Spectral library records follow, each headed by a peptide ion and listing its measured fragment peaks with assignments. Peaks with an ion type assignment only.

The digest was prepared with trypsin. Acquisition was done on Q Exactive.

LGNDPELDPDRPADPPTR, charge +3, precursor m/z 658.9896
(143.118, 3.2) [a2]
(159.076, 1.4) [internal AD-CO]
(171.113, 6.1) [b2]
(172.071, 2.4) [internal GN]
(175.119, 5.1) [y1]
(185.091, 1.2) [internal DP-CO]
(187.071, 1.1) [internal AD]
(199.107, 3.6) [internal PT]
(201.124, 2.1) [internal LD-CO]
(202.082, 1.3) [internal ND-CO]
(213.087, 1.8) [internal DP]
(227.102, 5.4) [internal PE]
(229.117, 1.2) [internal LD]
(230.077, 3.5) [internal ND]
(285.156, 4.0) [b3]
(287.098, 3.9) [internal GND]
(340.186, 1.0) [internal PEL]
(342.130, 1.1) [internal DPE]
(356.197, 1.4) [y3-NH3]
(369.187, 2.5) [internal PDR]
(373.221, 1.2) [y3]
(383.155, 2.0) [b4-NH3]
(400.183, 5.6) [b4]
(440.225, 6.9) [internal DRPA]
(452.264, 2.7) [y4-H2O]
(453.247, 4.7) [y4-NH3]
(455.215, 2.1) [internal DPEL]
(470.272, 100.0) [y4]
(561.289, 6.7) [y10 2+]
(618.802, 1.0) [y11 2+]
(652.304, 32.7) [internal PDRPAD]
(675.343, 1.3) [y12 2+]
(753.391, 1.2) [y7]
(788.394, 2.5) [y14 2+]
Assignment confidence: 99%

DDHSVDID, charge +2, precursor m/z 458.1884
(134.045, 74.5) [y1]
(225.099, 13.6) [internal HS]
(253.093, 14.1) [internal DH]
(302.136, 21.1) [internal SVD]
(340.124, 21.5) [a3]
(350.109, 41.1) [b3-H2O]
(368.120, 80.9) [b3]
(427.155, 15.2) [a4]
(437.143, 40.1) [b4-H2O]
(439.193, 45.3) [internal DHSV]
(455.154, 57.7) [b4]
(536.209, 43.5) [b5-H2O]
(554.217, 14.2) [b5]
(651.241, 36.8) [b6-H2O]
(669.248, 100.0) [b6]
Assignment confidence: 99%

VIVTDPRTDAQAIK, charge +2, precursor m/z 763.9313
(129.102, 70.3) [y1-H2O]
(130.086, 34.2) [y1-NH3]
(147.113, 48.6) [y1]
(157.133, 7.7) [internal AI-CO]
(159.077, 6.9) [internal DA-CO]
(173.129, 8.9) [internal VT-CO]
(183.113, 4.7) [internal VT-H2O]
(185.129, 5.2) [internal AI]
(185.165, 100.0) [a2]
(187.073, 7.7) [internal DA]
(199.071, 3.6) [internal TD-H2O]
(200.103, 4.4) [internal AQ]
(201.123, 12.0) [internal VT]
(213.087, 5.6) [internal DP]
(213.160, 87.4) [b2]
(217.082, 4.8) [internal TD]
(242.186, 5.5) [y2-H2O]
(260.197, 22.6) [y2]
(271.140, 5.5) [internal AQA]
(298.139, 6.4) [internal VTD-H2O]
(312.228, 10.3) [b3]
(316.151, 5.3) [internal VTD]
(331.233, 12.5) [y3]
(470.237, 26.5) [internal TDPR]
(491.770, 5.5) [y9-NH3 2+]
(500.283, 73.9) [y9 2+]
(530.331, 10.5) [y5]
(541.275, 5.4) [internal PRTDA]
(669.330, 32.0) [internal PRTDAQ]
(982.535, 11.3) [y9-NH3]
(997.535, 12.2) [b9]
(999.558, 86.5) [y9]
(1068.569, 6.6) [b10]
(1196.623, 9.1) [b11]
(1215.634, 5.2) [y11]
(1239.677, 13.2) [a12]
(1267.667, 23.0) [b12]
(1314.708, 7.3) [y12]
Assignment confidence: 99%

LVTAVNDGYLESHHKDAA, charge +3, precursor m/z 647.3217
(136.076, 12.4) [Y immonium]
(143.118, 7.8) [internal AV-CO]
(145.097, 24.5) [internal TA-CO]
(155.081, 1.4) [internal TA-H2O]
(171.113, 4.5) [internal AV]
(173.092, 39.0) [internal TA]
(173.129, 2.5) [internal VT-CO]
(183.113, 3.4) [internal VT-H2O]
(185.165, 100.0) [a2]
(186.124, 2.5) [internal VN-CO]
(187.072, 3.2) [internal DA]
(201.124, 4.1) [internal VT]
(213.160, 32.7) [b2]
(214.119, 7.2) [internal VN]
(225.099, 1.3) [internal SH]
(230.077, 13.7) [internal ND]
(243.134, 2.4) [internal LE]
(244.130, 1.4) [internal KD]
(254.149, 7.3) [internal VTA-H2O]
(266.161, 11.1) [internal HK]
(272.160, 10.0) [internal VTA]
(275.127, 3.9) [internal HH]
(287.098, 9.7) [internal NDG]
(296.197, 7.0) [b3-H2O]
(314.206, 5.5) [b3]
(329.146, 6.2) [internal VND]
(336.119, 4.6) [internal DGY]
(344.147, 2.9) [internal SHH-H2O]
(362.158, 4.1) [internal SHH]
(367.232, 4.4) [b4-H2O]
(381.188, 2.4) [internal HKD]
(385.245, 2.6) [b4]
(386.206, 1.4) [y4-H2O]
(403.219, 2.7) [internal HHK]
(404.214, 13.2) [y4]
(450.159, 4.4) [internal NDGY]
(452.226, 2.5) [internal HKDA]
(490.250, 3.3) [internal SHHK]
(491.198, 2.2) [internal ESHH]
(541.275, 19.4) [y5]
(605.289, 4.1) [y11-H2O 2+]
(614.291, 6.0) [y11 2+]
(671.807, 2.7) [y12 2+]
(678.332, 6.8) [y6]
(720.314, 2.3) [y13-NH3 2+]
(728.824, 7.9) [y13 2+]
(765.364, 12.7) [y7]
(778.360, 6.1) [y14 2+]
(805.363, 3.3) [y15-NH3 2+]
(864.409, 2.5) [y16 2+]
(876.389, 4.5) [y8-H2O]
(894.408, 12.2) [y8]
(1007.491, 12.5) [y9]
(1170.551, 3.5) [y10]
(1227.573, 8.3) [y11]
(1342.594, 4.8) [y12]
Assignment confidence: 99%

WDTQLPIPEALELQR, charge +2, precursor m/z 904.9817
(159.092, 18.2) [W immonium]
(175.119, 8.4) [y1]
(183.149, 7.3) [internal LP-CO]
(199.072, 3.4) [internal DT-H2O]
(211.144, 5.5) [internal LP]
(212.103, 4.3) [internal TQ-H2O]
(214.155, 3.5) [internal QL-CO]
(217.082, 3.9) [internal DT]
(227.102, 4.2) [internal PE]
(230.113, 22.9) [internal TQ]
(242.150, 4.1) [internal QL]
(298.141, 7.2) [internal PEA]
(302.113, 19.9) [b2]
(325.186, 2.0) [internal TQL-H2O]
(327.129, 9.9) [internal DTQ-H2O]
(343.198, 6.6) [internal TQL]
(345.140, 8.6) [internal DTQ]
(385.150, 6.5) [b3-H2O]
(403.161, 11.8) [b3]
(411.224, 4.1) [internal IPEA]
(416.261, 8.7) [y3]
(458.224, 5.2) [internal DTQL]
(478.263, 3.6) [y8 2+]
(508.279, 1.7) [internal PIPEA]
(513.205, 5.4) [b4-H2O]
(514.194, 6.5) [b4-NH3]
(531.221, 6.3) [b4]
(540.264, 5.5) [internal PEALE]
(545.306, 3.0) [y4]
(621.356, 2.4) [internal PIPEAL]
(626.294, 1.9) [b5-H2O]
(627.283, 3.6) [b5-NH3]
(644.304, 4.8) [b5]
(653.350, 4.3) [internal PEALEL]
(658.389, 2.9) [y5]
(729.425, 15.8) [y6]
(858.473, 1.8) [y7]
(938.493, 3.9) [y8-NH3]
(955.520, 41.3) [y8]
(1068.598, 3.4) [y9]
(1148.633, 3.6) [y10-NH3]
(1165.657, 100.0) [y10]
(1278.741, 9.6) [y11]
Assignment confidence: 99%

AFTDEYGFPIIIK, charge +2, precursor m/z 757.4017
(120.081, 100.0) [F immonium]
(129.102, 17.4) [y1-H2O]
(130.087, 8.7) [y1-NH3]
(136.076, 28.1) [Y immonium]
(147.113, 19.6) [y1]
(191.118, 65.5) [a2]
(219.113, 36.5) [b2]
(260.196, 18.7) [y2]
(302.148, 11.9) [b3-H2O]
(320.160, 8.1) [b3]
(324.228, 35.8) [internal PII]
(346.125, 15.6) [internal TDE]
(358.215, 7.2) [internal FPI]
(373.281, 17.9) [y3]
(415.235, 13.9) [internal GFPI]
(583.418, 45.6) [y5]
(787.509, 21.0) [y7]
(950.573, 13.3) [y8]
Assignment confidence: 99%